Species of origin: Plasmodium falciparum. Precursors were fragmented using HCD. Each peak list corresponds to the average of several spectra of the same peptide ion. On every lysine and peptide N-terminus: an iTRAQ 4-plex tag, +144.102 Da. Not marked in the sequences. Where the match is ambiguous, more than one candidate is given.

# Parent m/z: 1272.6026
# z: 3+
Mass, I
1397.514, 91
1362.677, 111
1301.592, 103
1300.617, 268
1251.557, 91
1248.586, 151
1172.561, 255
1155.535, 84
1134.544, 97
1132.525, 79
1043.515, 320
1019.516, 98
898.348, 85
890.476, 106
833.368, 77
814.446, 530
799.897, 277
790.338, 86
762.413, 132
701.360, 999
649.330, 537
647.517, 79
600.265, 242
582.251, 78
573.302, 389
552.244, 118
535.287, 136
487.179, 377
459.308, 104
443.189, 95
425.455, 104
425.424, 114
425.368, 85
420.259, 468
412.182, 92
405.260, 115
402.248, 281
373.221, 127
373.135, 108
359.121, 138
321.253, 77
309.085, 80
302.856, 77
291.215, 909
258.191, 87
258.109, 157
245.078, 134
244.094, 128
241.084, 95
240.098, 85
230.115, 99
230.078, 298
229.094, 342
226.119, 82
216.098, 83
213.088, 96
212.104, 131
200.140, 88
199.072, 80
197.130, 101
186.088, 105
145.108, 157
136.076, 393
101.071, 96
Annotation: 291.215 y1 | 420.259 y2 | 535.287 y3 | 649.330 y4 | 762.413 y5 | 890.476 y6 | 1019.516 y7 | 1134.544 y8 | 1248.586 y9 | 258.191 b1 | 373.221 b2 | 573.302 b4 | 701.360 b5 | 814.446 b6 | 1043.515 b8 | 1172.561 b9 | 1300.617 b10 | 402.248 y2-H2O | 1155.535 b9-NH3 | 186.088 internal-NA | 230.078 internal-ND | 230.115 internal-EQ-CO | 240.098 internal-EQ-H2O | 245.078 internal-DE | 258.109 internal-EQ | 359.121 internal-NDE | 373.135 internal-DEQ | 443.189 internal-NAEQ | 487.179 internal-NDEQ | 101.071 immonium Q | 145.108 cleaved tag
Likeliest peptide: IDAEQINDEQINAEQINDEQINDEQINDEK
Probability: 99%
Also possible: none close
Mods: only the fixed ones | Calculated monoisotopic mass: 3814.7861 Da | Matched intensity: 66% | Residues the ladder does not order: A3-E4, N7-D8, I11-I21